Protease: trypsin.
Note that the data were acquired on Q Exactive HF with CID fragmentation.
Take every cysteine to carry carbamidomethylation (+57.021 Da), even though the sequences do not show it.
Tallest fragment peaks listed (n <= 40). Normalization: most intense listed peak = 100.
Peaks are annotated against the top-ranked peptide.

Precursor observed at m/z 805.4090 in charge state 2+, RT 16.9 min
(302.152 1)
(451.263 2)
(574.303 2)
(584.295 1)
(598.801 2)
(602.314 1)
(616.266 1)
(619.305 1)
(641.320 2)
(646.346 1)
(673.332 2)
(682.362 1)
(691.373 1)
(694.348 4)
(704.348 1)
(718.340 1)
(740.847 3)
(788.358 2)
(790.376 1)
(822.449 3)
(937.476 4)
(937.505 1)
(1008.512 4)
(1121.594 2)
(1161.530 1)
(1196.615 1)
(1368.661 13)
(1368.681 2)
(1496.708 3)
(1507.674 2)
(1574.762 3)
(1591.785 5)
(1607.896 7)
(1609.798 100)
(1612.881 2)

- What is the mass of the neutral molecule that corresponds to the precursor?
  By the relation M = (m/z − 1.00728) × 2, M is 1608.803 Da.

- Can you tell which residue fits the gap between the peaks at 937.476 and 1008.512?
  Observed 71.036, residue mass 71.037, matched to alanine (A).

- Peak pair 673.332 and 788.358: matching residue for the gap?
  The residue matching the gap of 115.026 is aspartate (D), residue mass 115.027.

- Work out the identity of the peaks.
  * 451.263 = y3
* 694.348 = y5
* 822.449 = y6
* 937.476 = y7
* 1008.512 = y8
* 1121.594 = y9
* 641.320 = y10++
* 1368.661 = y11
* 1496.708 = y12
* 673.332 = b6
* 788.358 = b7
* 718.340 = b12++
* 584.295 = b5-H2O
* 1609.798 = p

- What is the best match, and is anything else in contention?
  1. LQSCLADKENLYR, confident

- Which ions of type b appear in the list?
  b6, b7 and b12.

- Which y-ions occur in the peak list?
  y3, y5, y6, y7, y8, y9, y10, y11 and y12.

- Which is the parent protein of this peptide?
  Tax1-binding protein 1 homolog (Tax1bp1, Q3UKC1), residues 325 to 337.

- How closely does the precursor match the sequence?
  Against the calculated m/z of 805.4038, the error is +6.5 ppm.